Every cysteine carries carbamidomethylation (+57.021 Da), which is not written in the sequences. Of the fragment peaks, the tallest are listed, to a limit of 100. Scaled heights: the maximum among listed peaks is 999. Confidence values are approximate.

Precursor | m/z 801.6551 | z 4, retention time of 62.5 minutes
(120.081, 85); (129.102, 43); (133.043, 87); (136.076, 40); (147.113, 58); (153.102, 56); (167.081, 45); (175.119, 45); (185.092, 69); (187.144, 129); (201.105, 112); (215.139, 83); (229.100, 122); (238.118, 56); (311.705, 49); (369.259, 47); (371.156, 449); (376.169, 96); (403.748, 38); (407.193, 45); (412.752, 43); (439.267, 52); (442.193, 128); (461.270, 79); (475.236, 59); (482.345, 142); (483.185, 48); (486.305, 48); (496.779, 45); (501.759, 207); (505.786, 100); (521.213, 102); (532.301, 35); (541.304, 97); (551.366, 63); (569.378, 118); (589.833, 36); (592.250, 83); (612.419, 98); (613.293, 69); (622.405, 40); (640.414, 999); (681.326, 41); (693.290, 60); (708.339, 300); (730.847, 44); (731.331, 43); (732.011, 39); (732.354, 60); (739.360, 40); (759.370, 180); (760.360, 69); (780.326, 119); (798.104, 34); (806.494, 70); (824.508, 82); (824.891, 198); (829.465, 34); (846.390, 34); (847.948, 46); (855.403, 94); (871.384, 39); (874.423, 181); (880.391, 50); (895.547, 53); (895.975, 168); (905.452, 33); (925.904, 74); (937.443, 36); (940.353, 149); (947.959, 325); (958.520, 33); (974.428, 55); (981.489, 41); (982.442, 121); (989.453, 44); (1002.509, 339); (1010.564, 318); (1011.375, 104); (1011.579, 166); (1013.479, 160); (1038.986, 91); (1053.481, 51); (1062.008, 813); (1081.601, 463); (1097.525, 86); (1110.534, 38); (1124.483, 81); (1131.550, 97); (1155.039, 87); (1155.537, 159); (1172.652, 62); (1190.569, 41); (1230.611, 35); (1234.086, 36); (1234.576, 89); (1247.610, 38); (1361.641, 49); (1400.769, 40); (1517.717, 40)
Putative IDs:
1. RVIISAPSADAPMFVMGVNHEKYDN(deam)SLKI [tentative]
2. RVIISAPSADAPMFVMGVN(deam)HEKYDNSLKI [doubtful]
Positional isomers that this scan does not fully resolve.
Protein match: Glyceraldehyde-3-phosphate dehydrogenase (GAPDH, P04406) | Taxon: Homo sapiens | Observed mass: 3202.591 Da
Fragment assignments for the first candidate: 120.081: b2-NH3++; 136.076: imm(Y); 167.081: PS-H2O internal; 185.092: PS internal; 187.144: y3++; 201.105: PM-CO internal; 229.100: PM internal; 311.705: b6-H2O++; 369.259: b3+; 371.156: PSAD internal; 376.169: PMF internal; 403.748: b8-H2O++; 407.193: KYD internal; 412.752: b8++; 439.267: b9-H2O++; 442.193: PSADA internal; 475.236: PMFV internal; 482.345: b4+; 496.779: b10-H2O++; 505.786: b10++; 532.301: b11-H2O++; 541.304: b11++; 551.366: b5-H2O+; 569.378: b5+; 589.833: b12++; 612.419: a6+; 622.405: b6-H2O+; 640.414: b6+; 681.326: y11++; 708.339: y18+++; 759.370: y13++; 806.494: b8-H2O+; 824.508: b8+; 824.891: y14++; 855.403: y23+++; 874.423: y15++; 895.547: b9+; 947.959: y16++; 1010.564: b10+; 1013.479: y17++; 1062.008: y18++; 1081.601: b11+; 1097.525: y19++; 1155.039: y20++; 1155.537: y20++ M+1; 1190.569: y21++; 1230.611: y10-NH3+; 1234.086: y22++; 1247.610: y10+; 1361.641: y25++

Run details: Sample source (organism): Homo sapiens. Sample details: extract: K-GG peptide immunoprecipitation; dose: 10 mg protein input. Fragmentation: HCD.